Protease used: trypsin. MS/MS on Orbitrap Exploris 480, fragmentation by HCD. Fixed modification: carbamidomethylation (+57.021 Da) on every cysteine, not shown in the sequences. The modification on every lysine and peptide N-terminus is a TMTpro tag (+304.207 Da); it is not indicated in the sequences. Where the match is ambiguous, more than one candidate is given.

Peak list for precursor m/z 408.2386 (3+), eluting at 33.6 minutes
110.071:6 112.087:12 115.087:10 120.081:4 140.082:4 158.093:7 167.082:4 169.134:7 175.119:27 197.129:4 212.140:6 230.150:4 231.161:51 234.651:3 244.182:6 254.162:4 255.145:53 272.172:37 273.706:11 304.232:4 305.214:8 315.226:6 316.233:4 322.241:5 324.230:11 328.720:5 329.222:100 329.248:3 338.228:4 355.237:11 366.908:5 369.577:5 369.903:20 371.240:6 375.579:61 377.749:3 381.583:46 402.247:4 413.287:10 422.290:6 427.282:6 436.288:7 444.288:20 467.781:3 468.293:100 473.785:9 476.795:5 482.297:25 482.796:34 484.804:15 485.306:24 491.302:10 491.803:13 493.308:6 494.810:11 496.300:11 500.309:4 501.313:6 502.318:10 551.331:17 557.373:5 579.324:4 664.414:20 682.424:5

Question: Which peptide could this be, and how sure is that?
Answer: RIT[Phospho]PVPR
ID confidence: almost certain, 99%

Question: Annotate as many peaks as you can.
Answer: y4 (468.293), b3-H3PO4 2+ (329.222), p-H3PO4 3+ (375.579), y2-NH3 (255.145), b1 2+ (231.161), y2 (272.172), y1 (175.119), y6-H3PO4 (664.414), y5-H3PO4 (551.331), immonium R-NH3 (112.087), intact tag (305.214), y1-NH3 (158.093), int PV-CO (169.134), b5-H3PO4 2+ (427.282), y3 (371.240), b2-NH3 (557.373), y2-H2O (254.162), int PV (197.129), y4 2+ (234.651), b4-H3PO4 2+ (377.749)

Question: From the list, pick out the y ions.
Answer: y1, y2, y3 and y4.

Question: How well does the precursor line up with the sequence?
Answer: The m/z should be 408.2379 in theory, so the error is +1.7 ppm.

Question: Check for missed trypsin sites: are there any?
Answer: 1 missed: after R1.

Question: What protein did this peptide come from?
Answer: KAT8 regulatory NSL complex subunit 2 (KANSL2, Q9H9L4), residues 15 to 21.